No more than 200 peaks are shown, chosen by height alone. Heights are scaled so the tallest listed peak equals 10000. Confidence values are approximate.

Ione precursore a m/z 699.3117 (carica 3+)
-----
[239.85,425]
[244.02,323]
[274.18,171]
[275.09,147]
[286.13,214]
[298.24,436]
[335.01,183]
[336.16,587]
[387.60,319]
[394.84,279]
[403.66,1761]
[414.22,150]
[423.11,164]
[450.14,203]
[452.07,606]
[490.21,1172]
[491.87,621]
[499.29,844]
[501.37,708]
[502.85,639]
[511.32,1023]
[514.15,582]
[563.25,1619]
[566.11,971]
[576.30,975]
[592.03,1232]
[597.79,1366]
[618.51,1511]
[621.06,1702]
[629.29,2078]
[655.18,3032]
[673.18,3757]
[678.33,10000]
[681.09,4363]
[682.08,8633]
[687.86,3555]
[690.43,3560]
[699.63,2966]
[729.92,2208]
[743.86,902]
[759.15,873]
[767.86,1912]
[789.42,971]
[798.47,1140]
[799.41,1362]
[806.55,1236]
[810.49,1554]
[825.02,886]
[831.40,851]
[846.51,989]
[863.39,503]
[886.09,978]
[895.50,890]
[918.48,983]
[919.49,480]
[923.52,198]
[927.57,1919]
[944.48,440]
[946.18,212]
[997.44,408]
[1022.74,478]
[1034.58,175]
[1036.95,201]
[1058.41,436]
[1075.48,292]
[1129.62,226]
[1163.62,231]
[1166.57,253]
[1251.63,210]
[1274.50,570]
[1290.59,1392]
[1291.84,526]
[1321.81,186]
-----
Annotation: 450.14 (y3+ +M[Oxidation]QR) | 563.25 (y4+ +I) | 678.33 (y5+ +D) | 806.55 (y6+ +K) | 403.66 (y6++) | 511.32 (y8++ +SQ) | 729.92 (y13++) | 798.47 (y14++ +H) | 618.51 (y16+++ +QE) | 244.02 (b2+ +NE) | 501.37 (b4+ +QE) | 846.51 (b7+ +HHA) | 1075.48 (b10+ +GGD) | 1290.59 (b12+ +SQ) | 286.13 (y2-NH3+) | 1058.41 (b10-NH3+) | 789.42 (y6-NH3+ or y14-H2O++)
Interpretation: NEQEHHAGGDSQKDIM[Oxidation]QR (0.99)
Monoisotopic mass: 2094.9137 Da; Organism: Homo sapiens; Neutral mass: 2094.913 Da

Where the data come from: Taxonomy: Homo sapiens. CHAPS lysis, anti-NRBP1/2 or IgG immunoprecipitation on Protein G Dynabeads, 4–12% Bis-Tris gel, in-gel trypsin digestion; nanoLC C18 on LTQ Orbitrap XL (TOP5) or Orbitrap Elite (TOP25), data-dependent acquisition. Sample details: strain: MCF-7; material: cells; extract: immunoprecipitate, in-gel trypsin digest. Protease: trypsin. Fragment tolerance: 0.5 m/z.